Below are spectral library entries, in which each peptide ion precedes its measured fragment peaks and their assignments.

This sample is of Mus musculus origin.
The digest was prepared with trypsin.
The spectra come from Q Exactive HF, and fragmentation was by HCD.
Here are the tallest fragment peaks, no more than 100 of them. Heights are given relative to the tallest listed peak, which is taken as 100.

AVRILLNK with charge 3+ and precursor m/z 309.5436
101.108	2% <imm. K>
110.071	2%
112.087	6% <imm. R-NH3>
112.112	3%
120.081	5%
129.102	100% <y1-H2O+>
129.112	2% <imm. R>
130.076	3%
130.086	34% <y1-NH3+>
136.076	3%
143.118	47% <a2+>
147.099	2%
147.113	51% <y1+>
157.096	3%
157.109	4%
164.110	10% <b3++>
170.061	2%
171.113	8% <b2+>
183.113	4%
184.108	3%
187.624	3% <y3++>
198.123	3%
199.181	5%
206.655	24%
208.107	3%
209.092	12%
211.108	4%
211.162	2%
211.181	4%
217.827	9%
217.854	11%
220.653	2% <b4++>
225.171	2%
226.119	39%
226.142	3%
227.102	5%
227.176	5%
228.135	8%
234.144	2%
239.150	14%
240.686	3%
242.198	10%
243.145	6% <y2-H2O+>
244.129	21% <y2-NH3+>
256.177	9%
260.196	3%
261.124	3%
261.156	51% <y2+>
263.166	3%
263.197	55%
270.193	4%
272.123	4%
286.921	5%
287.218	6%
290.891	3%
299.217	4% <a3+>
301.332	7%
325.197	5%
327.214	57% <b3+>
339.203	5%
341.224	2%
341.265	16%
352.235	3%
355.282	10%
357.212	4% <y3-NH3+>
369.259	7% <int(VRI)>
370.245	3% <y6-NH3++>
374.240	30% <y3+>
378.758	21% <y6++>
383.276	13% <int(RIL)>
386.289	3%
411.278	2%
412.304	18% <a4+>
419.779	4% <y7-NH3++>
428.292	31% <y7++>
439.311	2%
440.298	30% <b4+>
454.349	10%
468.367	10%
481.362	2%
482.345	21% <int(VRIL)>
487.318	6%
496.361	16% <int(RILL)>
514.390	2%
525.387	8% <a5+>
553.383	16% <b5+>
567.431	13%
582.403	3%
594.366	2%
595.430	20%
600.404	2% <y5+>
610.399	11%
611.392	12%
628.418	3%
638.472	4%
681.480	3%
709.468	16%
710.462	20%
726.505	2%
727.483	5%
Posterior probability: 0.99

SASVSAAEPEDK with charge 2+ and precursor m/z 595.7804
102.056	6% <imm. E>
110.071	20%
129.102	19% <y1-H2O+>
130.086	8% <y1-NH3+>
131.081	8% <a2+>
131.785	3%
147.113	20% <y1+>
155.093	4%
157.133	100%
159.077	10% <b2+>
159.113	7%
185.128	35%
187.109	6%
217.950	42%
228.097	15% <b3-H2O+>
230.149	5%
235.107	3%
246.110	6% <b3+>
248.160	22%
249.093	3%
299.172	4%
301.300	6%
301.337	11%
327.166	5% <b4-H2O+>
347.229	7%
355.070	4%
357.065	6%
386.205	8%
387.187	4%
488.236	28% <y4+>
505.244	6%
527.923	5%
534.264	4%
555.278	4%
562.759	11%
591.913	3%
612.295	6%
613.282	4%
618.272	10%
627.278	15%
634.336	8%
662.814	6%
668.301	4%
669.842	4%
676.814	6%
678.359	27%
688.317	6% <y6+>
705.824	3%
718.333	12%
727.347	7%
727.839	4%
735.867	30%
759.346	8% <y7+>
771.383	6%
791.386	11%
791.882	14%
800.389	44% <b9+>
801.381	15%
829.390	4%
831.408	4%
846.383	23% <y8+>
856.935	6%
1032.476	5% <y10+>
Posterior probability: 0.99

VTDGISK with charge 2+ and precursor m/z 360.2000
110.072	8%
120.081	9%
128.107	32%
129.102	23% <y1-H2O+>
130.086	8% <y1-NH3+>
136.076	7%
143.118	5%
147.113	21% <y1+>
155.299	5%
173.129	55% <a2+>
185.166	25%
201.124	22% <b2+>
213.160	16%
216.135	15% <y2-H2O+>
216.992	53%
217.019	41%
234.145	72% <y2+>
235.634	5%
244.056	6%
247.130	5%
274.104	20% <int(TDG)>
286.140	11% <int(DGI)>
301.303	12%
301.343	19%
342.021	15%
345.975	7%
373.878	6%
404.251	35% <y4+>
474.221	7%
519.280	59% <y5+>
570.145	6%
602.313	10% <y6-H2O+>
620.324	100% <y6+>
630.308	10%
Posterior probability: 0.98